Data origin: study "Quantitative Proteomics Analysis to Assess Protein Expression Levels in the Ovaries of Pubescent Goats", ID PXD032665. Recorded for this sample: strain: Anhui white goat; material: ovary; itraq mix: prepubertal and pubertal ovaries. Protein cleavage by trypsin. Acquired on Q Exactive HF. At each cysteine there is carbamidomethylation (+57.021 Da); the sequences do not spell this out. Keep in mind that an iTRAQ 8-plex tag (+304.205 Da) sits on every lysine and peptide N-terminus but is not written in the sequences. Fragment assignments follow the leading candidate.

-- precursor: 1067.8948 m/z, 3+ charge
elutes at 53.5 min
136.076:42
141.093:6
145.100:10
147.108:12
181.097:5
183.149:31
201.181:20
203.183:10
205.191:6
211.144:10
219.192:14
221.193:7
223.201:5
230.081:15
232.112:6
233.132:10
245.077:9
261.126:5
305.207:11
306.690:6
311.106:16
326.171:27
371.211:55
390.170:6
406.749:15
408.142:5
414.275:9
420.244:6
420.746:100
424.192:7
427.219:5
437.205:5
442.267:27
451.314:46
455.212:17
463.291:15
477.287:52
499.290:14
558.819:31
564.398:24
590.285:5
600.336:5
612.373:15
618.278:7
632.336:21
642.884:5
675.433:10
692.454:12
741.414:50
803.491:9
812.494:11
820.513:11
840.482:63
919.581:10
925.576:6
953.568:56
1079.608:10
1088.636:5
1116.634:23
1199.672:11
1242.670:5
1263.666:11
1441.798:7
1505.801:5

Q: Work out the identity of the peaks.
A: 136.076 = imm Y, 183.149 = int PI-CO, 211.144 = int PI, 233.132 = int M(+15.99)I-CO, 245.077 = int DE, 261.126 = int M(+15.99)I, 306.690 = b3++, 311.106 = int YM(+15.99), 326.171 = int PID, 371.211 = b4++, 414.275 = a1, 420.746 = b5++, 442.267 = b1, 451.314 = y1, 455.212 = int EPID, 477.287 = b6++, 499.290 = b2, 558.819 = b7++, 564.398 = y2, 612.373 = b3, 632.336 = b8++, 675.433 = y3-NH3, 692.454 = y3, 741.414 = b4, 803.491 = y4-NH3, 820.513 = y4, 840.482 = b5, 919.581 = y5, 925.576 = a6, 953.568 = b6, 1079.608 = y6, 1088.636 = a7, 1116.634 = b7, 1199.672 = b8-CH4SO, 1242.670 = y7, 1263.666 = b8, 1441.798 = b10-CH4SO, 1505.801 = b10

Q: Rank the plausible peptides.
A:
  HGLEVIYM(+15.99)IEPIDEYCVQQLK	99%

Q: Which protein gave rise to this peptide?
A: Histidine kinase/HSP90-like ATPase domain-containing protein (A0A8C2PHA7), residues 617 to 637; the same sequence is also encoded elsewhere (other genes: 5).

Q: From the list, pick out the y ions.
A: y1, y2, y3, y4, y5, y6 and y7.